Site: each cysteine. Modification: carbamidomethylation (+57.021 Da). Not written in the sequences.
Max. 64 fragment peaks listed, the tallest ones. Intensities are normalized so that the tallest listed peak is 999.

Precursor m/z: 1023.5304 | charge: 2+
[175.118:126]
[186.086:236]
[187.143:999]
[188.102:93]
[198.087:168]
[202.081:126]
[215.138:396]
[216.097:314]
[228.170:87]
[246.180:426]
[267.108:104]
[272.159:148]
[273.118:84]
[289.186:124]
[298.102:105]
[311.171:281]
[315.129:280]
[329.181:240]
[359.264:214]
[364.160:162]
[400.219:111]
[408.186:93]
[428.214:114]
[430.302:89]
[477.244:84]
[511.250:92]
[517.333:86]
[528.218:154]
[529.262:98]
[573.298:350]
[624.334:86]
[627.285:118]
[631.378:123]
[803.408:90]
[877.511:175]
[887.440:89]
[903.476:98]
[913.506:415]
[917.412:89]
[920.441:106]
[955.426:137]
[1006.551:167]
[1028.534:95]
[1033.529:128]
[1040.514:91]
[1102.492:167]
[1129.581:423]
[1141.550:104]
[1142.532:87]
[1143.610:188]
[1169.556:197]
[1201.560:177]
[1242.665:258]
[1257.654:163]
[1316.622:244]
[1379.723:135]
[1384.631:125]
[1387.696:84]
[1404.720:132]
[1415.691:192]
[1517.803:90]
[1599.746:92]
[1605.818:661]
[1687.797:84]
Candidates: {"TIGQELFNHEFVNSALVK": 0.99}
Formula: C93H144N24O28; Calculated mass: 2045.0582 Da; Precursor error: -5.8 ppm; From protein: Anhydro-N-acetylmuramic acid kinase (anmK, A5FI18); Residues: 267-284; Organism: Flavobacterium johnsoniae; Stretches of unproven order: T1-I2, V17-K18
Peak labels: GQ internal 186.086, a2 187.143, NS internal 202.081, b2 215.138, y2-H2O 228.170, y2 246.180, HE internal 267.108, b3 272.159, NSA internal 273.118, GQE internal 315.129, y3 359.264, b4 400.219, IGQE internal 428.214, y4 430.302, b5-H2O 511.250, y5 517.333, FNHE internal 528.218, b5 529.262, b6-H2O 624.334, y6 631.378, y8 877.511, y9 1006.551, b9 1040.514, y10 1143.610, b10 1169.556, y11 1257.654, b11 1316.622, y12-NH3 1387.696, y12 1404.720, b12 1415.691, y13 1517.803, b14-NH3 1599.746, b15 1687.797
Likely interfering peptide: NTILPEHITDLNIPVSDR (2+), giving y1 175.118, b2 216.097, b3 329.181, y5 573.298, y8 913.506, y9 1028.534, y10 1129.581, y11 1242.665, y12 1379.723, y14 1605.818

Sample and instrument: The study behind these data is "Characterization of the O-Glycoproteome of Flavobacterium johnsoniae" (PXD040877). The analysed material came from Flavobacterium johnsoniae UW101. The sample: strain: UW101; material: soluble fraction; extract: SDS-PAGE gel bands, trypsin digest. The proteins underwent trypsin digestion. Measured on Orbitrap Fusion Lumos.